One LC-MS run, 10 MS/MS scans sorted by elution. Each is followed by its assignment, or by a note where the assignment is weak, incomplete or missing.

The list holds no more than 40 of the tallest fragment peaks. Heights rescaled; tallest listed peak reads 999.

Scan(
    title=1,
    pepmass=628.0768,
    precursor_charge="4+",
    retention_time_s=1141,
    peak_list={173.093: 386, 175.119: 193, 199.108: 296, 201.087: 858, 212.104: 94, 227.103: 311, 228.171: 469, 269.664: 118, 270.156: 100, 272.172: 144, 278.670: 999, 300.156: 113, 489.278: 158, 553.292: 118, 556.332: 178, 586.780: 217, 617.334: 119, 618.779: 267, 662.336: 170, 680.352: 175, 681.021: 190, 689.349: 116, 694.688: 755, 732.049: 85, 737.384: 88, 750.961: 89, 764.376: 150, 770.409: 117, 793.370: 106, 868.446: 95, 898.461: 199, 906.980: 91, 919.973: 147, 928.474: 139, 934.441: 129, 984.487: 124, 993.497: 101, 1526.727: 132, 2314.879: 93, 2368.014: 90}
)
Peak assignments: {"173.093": "a(2)", "175.119": "y(1)", "199.108": "int PE-28", "201.087": "b(2)", "227.103": "int PE", "228.171": "int VK", "270.156": "y(4)-17^2", "272.172": "y(2)", "278.670": "y(4)^2", "300.156": "b(3)", "553.292": "y(18)^4", "556.332": "y(4)", "662.336": "y(16)^3", "737.384": "y(18)^3", "770.409": "y(12)^2", "919.973": "b(16)^2", "928.474": "y(15)^2", "984.487": "y(16)-17^2"}
Top candidate: AEVKPESQTTTQRPQR[+0.9840]DQRPR
How sure: high

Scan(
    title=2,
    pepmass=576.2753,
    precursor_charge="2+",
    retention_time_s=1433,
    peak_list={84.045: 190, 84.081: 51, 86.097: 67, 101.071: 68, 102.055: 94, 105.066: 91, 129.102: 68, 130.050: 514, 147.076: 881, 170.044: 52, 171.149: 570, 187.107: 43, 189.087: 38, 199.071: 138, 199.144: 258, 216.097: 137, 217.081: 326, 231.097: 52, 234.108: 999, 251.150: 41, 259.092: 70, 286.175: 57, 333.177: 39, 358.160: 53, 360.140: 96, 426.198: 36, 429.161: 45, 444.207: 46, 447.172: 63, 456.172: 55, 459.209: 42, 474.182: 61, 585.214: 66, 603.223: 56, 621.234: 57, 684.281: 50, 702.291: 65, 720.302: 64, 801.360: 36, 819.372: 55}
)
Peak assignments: {"84.045": "imm. E-18", "101.071": "imm. Q", "102.055": "imm. E", "130.050": "y(1)-17", "147.076": "y(1)", "171.149": "a(2)", "187.107": "int VS", "189.087": "int ST", "199.144": "b(2)", "216.097": "y(2)-18", "217.081": "y(2)-17", "231.097": "int TE", "234.108": "y(2)", "259.092": "int EE", "286.175": "b(3)", "333.177": "y(3)", "358.160": "int EEV", "360.140": "int TEE", "444.207": "y(4)-18", "447.172": "int STEE", "459.209": "int TEEV", "801.360": "b(8)-18", "819.372": "b(8)"}
Top candidate: VVSSSTEEVSQ
How sure: very high

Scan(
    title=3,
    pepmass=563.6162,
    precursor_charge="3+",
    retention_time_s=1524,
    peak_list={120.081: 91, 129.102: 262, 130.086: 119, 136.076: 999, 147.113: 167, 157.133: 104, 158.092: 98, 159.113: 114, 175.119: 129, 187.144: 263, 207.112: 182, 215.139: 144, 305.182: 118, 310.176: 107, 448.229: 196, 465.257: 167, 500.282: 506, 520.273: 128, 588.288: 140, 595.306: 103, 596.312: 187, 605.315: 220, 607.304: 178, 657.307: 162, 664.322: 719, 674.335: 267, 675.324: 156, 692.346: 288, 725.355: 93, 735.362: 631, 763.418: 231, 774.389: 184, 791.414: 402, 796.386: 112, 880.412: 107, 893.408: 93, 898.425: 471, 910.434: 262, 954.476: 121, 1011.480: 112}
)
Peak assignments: {"129.102": "y(1)-18", "130.086": "y(1)-17", "136.076": "imm. Y", "147.113": "y(1)", "305.182": "y(3)", "448.229": "b(4)", "520.273": "y(6)", "588.288": "b(5)-17", "605.315": "b(5)", "607.304": "y(7)", "664.322": "y(8)", "674.335": "b(6)-18", "675.324": "b(6)-17", "692.346": "b(6)", "735.362": "y(9)", "763.418": "a(7)", "774.389": "b(7)-17", "791.414": "b(7)", "880.412": "y(10)-18", "898.425": "y(10)", "954.476": "b(8)"}
Top candidate: RGYAR[+0.9840]SVYAGSGGTGTK
How sure: high

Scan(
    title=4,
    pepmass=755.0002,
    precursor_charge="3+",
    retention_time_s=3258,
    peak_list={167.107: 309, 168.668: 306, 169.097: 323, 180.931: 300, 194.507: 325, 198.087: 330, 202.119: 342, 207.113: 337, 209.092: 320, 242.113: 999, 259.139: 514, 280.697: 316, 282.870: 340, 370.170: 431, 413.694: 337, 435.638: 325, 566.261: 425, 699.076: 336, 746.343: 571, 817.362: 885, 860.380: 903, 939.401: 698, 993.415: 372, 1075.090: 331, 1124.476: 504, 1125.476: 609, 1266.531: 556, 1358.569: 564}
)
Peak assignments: {"242.113": "b(3)", "566.261": "y(6)", "817.362": "y(9)", "1124.476": "y(12)", "1125.476": "y(12)+i", "1266.531": "b(13)-17", "1358.569": "y(14)"}
Top candidate: GPSQ[+0.9840]GFSSRSFSGYGGHGMSSGK
How sure: very low
Not ruled out: GPSQGFSSRSFSGYGGHGMSSGK at M+1, very low
Deamidation and a 13C precursor both add about 1 Da.

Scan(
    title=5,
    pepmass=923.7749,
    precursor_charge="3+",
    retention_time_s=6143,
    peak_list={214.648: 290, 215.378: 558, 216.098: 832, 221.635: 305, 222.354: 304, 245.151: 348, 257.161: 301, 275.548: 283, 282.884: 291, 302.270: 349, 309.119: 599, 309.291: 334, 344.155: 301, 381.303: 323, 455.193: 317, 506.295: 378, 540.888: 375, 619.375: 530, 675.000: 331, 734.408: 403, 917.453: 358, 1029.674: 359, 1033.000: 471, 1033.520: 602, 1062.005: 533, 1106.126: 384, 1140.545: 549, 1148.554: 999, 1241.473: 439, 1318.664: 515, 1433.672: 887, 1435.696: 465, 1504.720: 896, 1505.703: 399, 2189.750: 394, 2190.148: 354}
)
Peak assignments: {"216.098": "b(3)", "344.155": "b(5)", "506.295": "y(5)", "619.375": "y(6)", "734.408": "y(7)", "1033.520": "y(10)", "1148.554": "y(11)", "1318.664": "y(13)", "1433.672": "y(14)", "1504.720": "y(15)"}
Top candidate: SAGAGFSAGGAGFNLADAVDNANDISGSKK
How sure: high

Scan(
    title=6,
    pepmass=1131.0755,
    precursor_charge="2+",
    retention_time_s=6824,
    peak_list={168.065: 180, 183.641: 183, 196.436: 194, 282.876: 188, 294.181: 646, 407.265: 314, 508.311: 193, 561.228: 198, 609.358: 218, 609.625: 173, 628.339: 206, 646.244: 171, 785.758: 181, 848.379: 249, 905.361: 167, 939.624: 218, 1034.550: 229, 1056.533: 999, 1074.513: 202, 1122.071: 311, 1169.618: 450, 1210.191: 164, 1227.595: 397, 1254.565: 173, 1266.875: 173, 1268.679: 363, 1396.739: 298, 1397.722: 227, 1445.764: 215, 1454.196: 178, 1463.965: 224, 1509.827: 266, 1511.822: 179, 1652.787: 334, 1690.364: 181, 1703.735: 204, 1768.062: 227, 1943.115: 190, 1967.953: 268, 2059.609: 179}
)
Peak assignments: {"294.181": "y(2)", "407.265": "y(3)", "508.311": "y(4)", "609.358": "y(5)", "848.379": "b(8)-17", "1056.533": "y(10)", "1074.513": "b(10)-18", "1122.071": "p-18^2", "1169.618": "y(11)", "1268.679": "y(12)", "1396.739": "y(13)", "1509.827": "y(14)", "1652.787": "b(16)", "1967.953": "b(19)"}
Top candidate: GYSNTTQIQVLPAGAETTLFK and a sodium ion in place of a proton (+21.982 Da), position not fixed by the fragments
How sure: low

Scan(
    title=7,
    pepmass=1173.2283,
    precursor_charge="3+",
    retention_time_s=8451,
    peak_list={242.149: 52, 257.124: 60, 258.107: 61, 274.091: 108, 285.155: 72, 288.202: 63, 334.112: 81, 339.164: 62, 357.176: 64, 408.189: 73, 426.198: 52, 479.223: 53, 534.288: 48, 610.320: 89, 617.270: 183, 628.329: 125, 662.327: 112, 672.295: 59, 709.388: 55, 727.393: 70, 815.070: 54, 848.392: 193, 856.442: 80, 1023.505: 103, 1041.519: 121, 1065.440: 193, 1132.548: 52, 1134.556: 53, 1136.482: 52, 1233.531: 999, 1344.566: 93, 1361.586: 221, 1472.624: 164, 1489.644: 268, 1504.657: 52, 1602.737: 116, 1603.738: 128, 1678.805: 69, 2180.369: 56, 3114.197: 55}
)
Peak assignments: {"242.149": "int IQ", "257.124": "int QQ", "258.107": "b(2)", "288.202": "y(2)", "339.164": "b(3)-18", "357.176": "b(3)", "426.198": "b(4)-18", "610.320": "b(6)-18", "617.270": "y(11)^2", "628.329": "b(6)", "662.327": "y(5)", "672.295": "y(12)-18^2", "709.388": "b(7)-18", "727.393": "b(7)", "848.392": "y(7)", "856.442": "b(8)", "1023.505": "b(10)-18", "1041.519": "b(10)", "1065.440": "y(9)", "1136.482": "y(10)", "1233.531": "y(11)", "1344.566": "y(12)-17", "1361.586": "y(12)", "1472.624": "y(13)-17", "1489.644": "y(13)", "1602.737": "y(14)", "1603.738": "y(14)+i"}
Top candidate: EQVSALVENAISGQSMGTLIQQPAGC[+57.0215]GEQN[+0.9840]MIR
How sure: moderate
Not ruled out: EQVSALVENAISGQSMGTLIQQPAGC[+57.0215]GEQ[+0.9840]NMIR, very low
Too few site-determining ions to place the modification firmly.

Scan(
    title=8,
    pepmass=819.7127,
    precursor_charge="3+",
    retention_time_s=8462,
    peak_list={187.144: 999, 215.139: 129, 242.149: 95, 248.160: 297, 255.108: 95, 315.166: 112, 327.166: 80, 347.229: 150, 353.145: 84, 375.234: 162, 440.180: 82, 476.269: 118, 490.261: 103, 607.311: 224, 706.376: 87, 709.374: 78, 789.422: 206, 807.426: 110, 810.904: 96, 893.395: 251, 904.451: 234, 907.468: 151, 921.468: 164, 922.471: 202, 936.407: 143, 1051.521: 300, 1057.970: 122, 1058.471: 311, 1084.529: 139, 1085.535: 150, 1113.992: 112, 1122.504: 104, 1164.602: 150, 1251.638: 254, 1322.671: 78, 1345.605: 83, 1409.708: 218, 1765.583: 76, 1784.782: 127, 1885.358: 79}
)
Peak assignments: {"187.144": "a(2)", "215.139": "b(2)", "242.149": "int LQ", "248.160": "y(2)", "315.166": "int NTV", "347.229": "y(3)", "476.269": "y(4)", "607.311": "y(5)", "706.376": "y(6)", "789.422": "y(7)-18", "807.426": "y(7)", "904.451": "y(8)-17", "921.468": "y(8)", "936.407": "y(16)^2", "1057.970": "y(19)^2", "1084.529": "y(9)", "1085.535": "y(9)+i", "1784.782": "y(15)"}
Top candidate: TLQGSVSPMTDSFYNTVMEVTK with a sodium ion in place of a proton (+21.982 Da) (unlocalised)
How sure: high

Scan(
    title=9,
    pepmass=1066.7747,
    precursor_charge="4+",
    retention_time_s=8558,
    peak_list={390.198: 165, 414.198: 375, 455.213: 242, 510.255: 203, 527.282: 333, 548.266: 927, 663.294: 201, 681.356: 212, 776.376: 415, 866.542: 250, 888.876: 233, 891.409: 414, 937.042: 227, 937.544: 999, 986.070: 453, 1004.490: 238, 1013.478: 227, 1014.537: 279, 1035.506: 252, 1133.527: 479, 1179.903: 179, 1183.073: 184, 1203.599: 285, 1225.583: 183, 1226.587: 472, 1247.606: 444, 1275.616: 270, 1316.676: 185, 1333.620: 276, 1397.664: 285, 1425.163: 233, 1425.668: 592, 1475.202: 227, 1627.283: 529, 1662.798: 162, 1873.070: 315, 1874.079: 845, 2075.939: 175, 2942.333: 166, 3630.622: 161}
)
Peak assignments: no assignments
Top candidate: unidentified

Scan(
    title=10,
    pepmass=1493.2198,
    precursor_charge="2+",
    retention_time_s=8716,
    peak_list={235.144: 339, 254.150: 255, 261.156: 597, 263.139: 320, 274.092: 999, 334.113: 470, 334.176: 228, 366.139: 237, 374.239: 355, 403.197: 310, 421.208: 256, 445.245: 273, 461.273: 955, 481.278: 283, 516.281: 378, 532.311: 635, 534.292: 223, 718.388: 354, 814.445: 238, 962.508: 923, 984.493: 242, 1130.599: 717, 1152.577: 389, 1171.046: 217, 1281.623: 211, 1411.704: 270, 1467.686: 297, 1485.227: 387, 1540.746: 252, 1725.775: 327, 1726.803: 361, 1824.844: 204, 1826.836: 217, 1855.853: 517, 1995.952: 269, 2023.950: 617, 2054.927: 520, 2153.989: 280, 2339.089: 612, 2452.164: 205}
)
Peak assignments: {"235.144": "a(2)", "261.156": "y(3)", "263.139": "b(2)", "334.176": "b(3)", "374.239": "y(4)", "403.197": "b(4)-18", "421.208": "b(4)", "461.273": "y(5)", "516.281": "b(5)-18", "532.311": "y(6)", "534.292": "b(5)", "718.388": "y(7)", "814.445": "b(9)-18", "962.508": "y(9)", "1130.599": "y(11)", "1411.704": "y(28)^2", "1540.746": "b(15)", "1725.775": "y(16)", "1726.803": "b(17)", "1824.844": "y(17)", "1855.853": "b(18)", "1995.952": "a(20)", "2023.950": "b(20)", "2054.927": "y(19)", "2153.989": "y(20)", "2339.089": "y(23)", "2452.164": "y(24)"}
Top candidate: YVASLLGGAVTEVEEGEEPAPFWASLGGK, carrying a sodium ion in place of a proton (+21.982 Da) at an undetermined site
How sure: high

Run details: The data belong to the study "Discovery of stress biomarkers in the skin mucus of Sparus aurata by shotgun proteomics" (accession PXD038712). The analysed material came from Sparus aurata. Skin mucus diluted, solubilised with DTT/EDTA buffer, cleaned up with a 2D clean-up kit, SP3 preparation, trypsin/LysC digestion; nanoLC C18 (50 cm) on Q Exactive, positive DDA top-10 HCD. Protein cleavage by trypsin. Tandem mass spectra were obtained on Q Exactive.